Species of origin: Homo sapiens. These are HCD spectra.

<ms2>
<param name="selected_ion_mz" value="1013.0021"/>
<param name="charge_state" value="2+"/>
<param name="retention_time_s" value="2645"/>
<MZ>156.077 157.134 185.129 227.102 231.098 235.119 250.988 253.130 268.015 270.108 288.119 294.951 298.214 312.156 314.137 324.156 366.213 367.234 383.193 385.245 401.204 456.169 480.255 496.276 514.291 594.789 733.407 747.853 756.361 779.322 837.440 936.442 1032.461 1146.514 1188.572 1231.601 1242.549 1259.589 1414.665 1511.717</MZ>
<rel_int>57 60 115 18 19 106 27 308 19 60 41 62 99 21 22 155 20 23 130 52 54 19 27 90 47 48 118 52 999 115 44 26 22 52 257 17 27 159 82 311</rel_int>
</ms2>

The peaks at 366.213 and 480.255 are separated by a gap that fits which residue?
The gap is 114.042, which matches asparagine (N), residue mass 114.043.

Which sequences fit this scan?
ALLSEPPEPGGEDGPVNLPH
Confidence: very strong, 99%

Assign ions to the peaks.
156.08 y1+, 157.13 a2+, 185.13 b2+, 227.10 internal EP, 235.12 y2-H2O+, 253.13 y2+, 270.11 internal DGP, 298.21 b3+, 314.14 internal SEP, 324.16 internal EPP, 366.21 y3+, 367.23 b4-H2O+, 385.25 b4+, 480.26 y4+, 496.28 b5-H2O+, 514.29 b5+, 594.79 y12++, 733.41 y7+, 747.85 y15-NH3++, 756.36 y15++, 837.44 b8+, 1188.57 y12+, 1414.67 y14+, 1511.72 y15+